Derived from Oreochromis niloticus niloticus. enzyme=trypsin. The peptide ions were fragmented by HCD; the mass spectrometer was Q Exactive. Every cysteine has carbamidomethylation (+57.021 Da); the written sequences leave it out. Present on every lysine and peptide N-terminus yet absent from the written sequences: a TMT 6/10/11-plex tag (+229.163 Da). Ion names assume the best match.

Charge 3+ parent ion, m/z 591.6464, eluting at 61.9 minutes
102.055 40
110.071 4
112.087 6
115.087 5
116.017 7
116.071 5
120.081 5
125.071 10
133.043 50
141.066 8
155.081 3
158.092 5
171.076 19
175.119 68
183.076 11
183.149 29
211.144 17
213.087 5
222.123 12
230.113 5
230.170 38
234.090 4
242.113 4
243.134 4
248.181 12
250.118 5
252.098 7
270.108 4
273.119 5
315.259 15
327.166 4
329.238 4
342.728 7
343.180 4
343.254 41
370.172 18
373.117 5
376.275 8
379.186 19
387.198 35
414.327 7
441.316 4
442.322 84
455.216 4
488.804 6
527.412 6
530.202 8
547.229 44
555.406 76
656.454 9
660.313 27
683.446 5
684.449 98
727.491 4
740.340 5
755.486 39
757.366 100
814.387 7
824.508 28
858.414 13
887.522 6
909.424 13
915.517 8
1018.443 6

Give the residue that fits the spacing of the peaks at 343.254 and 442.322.
Observed 99.068, residue mass 99.068, matched to valine (V).

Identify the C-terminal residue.
The residue is arginine (R).

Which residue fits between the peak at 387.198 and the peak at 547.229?
The separation is 160.031, consistent with cysteine (C) with carbamidomethylation at residue mass 160.031.

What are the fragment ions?
102.055 [Imm-E], 112.087 [Imm-R-NH3], 133.043 [Imm-C(cam)], 158.092 [y1-NH3], 175.119 [y1], 183.149 [PL-CO internal], 211.144 [PL internal], 213.087 [PD internal], 230.170 [intact tag], 243.134 [IE internal], 273.119 [y2-NH3], 315.259 [a1], 343.254 [b1], 370.172 [y3-NH3], 373.117 [CPD internal], 379.186 [y6++], 387.198 [y3], 414.327 [a2], 442.322 [b2], 527.412 [a3], 530.202 [y4-NH3], 547.229 [y4], 555.406 [b3], 656.454 [a4], 660.313 [y5], 684.449 [b4], 727.491 [a5], 740.340 [y6-NH3], 755.486 [b5], 757.366 [y6], 858.414 [y7], 887.522 [a6], 915.517 [b6], 1018.443 [y8]

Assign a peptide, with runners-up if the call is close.
IVIEACTPLCPDR
Match probability: 0.99
Other possibilities: none close

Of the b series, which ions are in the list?
b1, b2, b3, b4, b5 and b6.

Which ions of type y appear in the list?
y1, y3, y4, y5, y6, y7 and y8.